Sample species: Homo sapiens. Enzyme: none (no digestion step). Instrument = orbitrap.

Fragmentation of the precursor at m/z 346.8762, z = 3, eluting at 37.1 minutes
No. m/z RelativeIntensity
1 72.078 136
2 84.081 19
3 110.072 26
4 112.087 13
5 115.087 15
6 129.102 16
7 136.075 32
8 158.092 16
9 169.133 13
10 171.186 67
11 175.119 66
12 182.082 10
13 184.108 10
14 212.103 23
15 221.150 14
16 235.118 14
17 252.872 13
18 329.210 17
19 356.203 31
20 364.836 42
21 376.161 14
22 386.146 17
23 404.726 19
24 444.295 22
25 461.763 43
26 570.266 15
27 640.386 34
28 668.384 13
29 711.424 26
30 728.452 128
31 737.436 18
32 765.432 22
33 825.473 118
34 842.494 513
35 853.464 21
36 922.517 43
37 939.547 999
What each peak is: 175.119 y1 | 444.295 y4 | 329.210 y6++ | 728.452 y7 | 842.494 y8 | 939.547 y9 | 765.432 b8 | 158.092 y1-NH3 | 640.386 y6-NH3 | 711.424 y7-NH3 | 825.473 y8-NH3 | 922.517 y9-NH3 | 461.763 y9-NH3++ | 169.133 a2 | 737.436 a8 | 184.108 internal PN-CO | 212.103 internal PN | 112.087 Imm-R-NH3
Proposed peptide: VPNAGRGLVR
Confidence in the match: 99%
Chemical formula: C44H79N17O12 | Theoretical neutral mass: 1037.6094 Da | Mass error: -2.5 ppm | Matched intensity: 80% | Organism: Homo sapiens